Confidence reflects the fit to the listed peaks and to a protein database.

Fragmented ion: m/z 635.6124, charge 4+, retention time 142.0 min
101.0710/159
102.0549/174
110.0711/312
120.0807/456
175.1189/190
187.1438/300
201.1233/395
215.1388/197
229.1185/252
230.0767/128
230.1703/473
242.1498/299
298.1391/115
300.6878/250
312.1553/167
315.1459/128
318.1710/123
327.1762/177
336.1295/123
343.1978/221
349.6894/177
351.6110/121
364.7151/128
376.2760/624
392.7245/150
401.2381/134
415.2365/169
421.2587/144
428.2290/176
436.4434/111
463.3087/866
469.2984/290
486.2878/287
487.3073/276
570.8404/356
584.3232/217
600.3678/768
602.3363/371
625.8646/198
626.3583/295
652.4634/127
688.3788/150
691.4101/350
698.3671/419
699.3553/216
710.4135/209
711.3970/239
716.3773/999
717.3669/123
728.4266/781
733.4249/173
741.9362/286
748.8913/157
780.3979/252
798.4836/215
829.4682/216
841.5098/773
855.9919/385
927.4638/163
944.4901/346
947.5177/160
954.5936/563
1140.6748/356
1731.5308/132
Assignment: EK[+229.1629]DNIDITLQWLIQHSK[+229.1629] (0.99)
Modifications: a TMT 6/10/11-plex tag on K2 and a TMT 6/10/11-plex tag on K17 | Precursor error: -0.3 ppm | Measured neutral mass: 2538.420 Da | Residues whose order the peaks leave open: E1-K2, L9-Q10
Assignments:
101.0710: imm. Q
102.0549: a1
110.0711: imm. H
187.1438: internal IT-CO
201.1233: internal ID-CO
215.1388: internal IT
229.1185: internal ID
230.0767: internal DN
230.1703: cleaved tag
242.1498: internal LQ
300.6878: y3++
315.1459: internal QW
343.1978: internal TLQ
349.6894: b4-H2O++
364.7151: y4++
376.2760: y1
415.2365: b5++
421.2587: y5++
428.2290: internal LQW
463.3087: y2
469.2984: b2-H2O
487.3073: b2
570.8404: y7++
584.3232: b3-H2O
600.3678: y3
602.3363: b3
625.8646: y8-H2O++
626.3583: y8-NH3++
688.3788: a4
691.4101: y9++
698.3671: b4-H2O
699.3553: b4-NH3
710.4135: y4-H2O
711.3970: y4-NH3
716.3773: b4
728.4266: y4
733.4249: y10-NH3++
741.9362: y10++
798.4836: y11++
829.4682: b5
841.5098: y5
855.9919: y12++
927.4638: b6-NH3
944.4901: b6
954.5936: y6
1140.6748: y7

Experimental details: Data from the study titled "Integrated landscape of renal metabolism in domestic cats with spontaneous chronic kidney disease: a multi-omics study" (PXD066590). The sample was obtained from Felis catus. Experimental condition: material: kidney medulla. For digestion, trypsin was used. The instrument used was Orbitrap Fusion Lumos.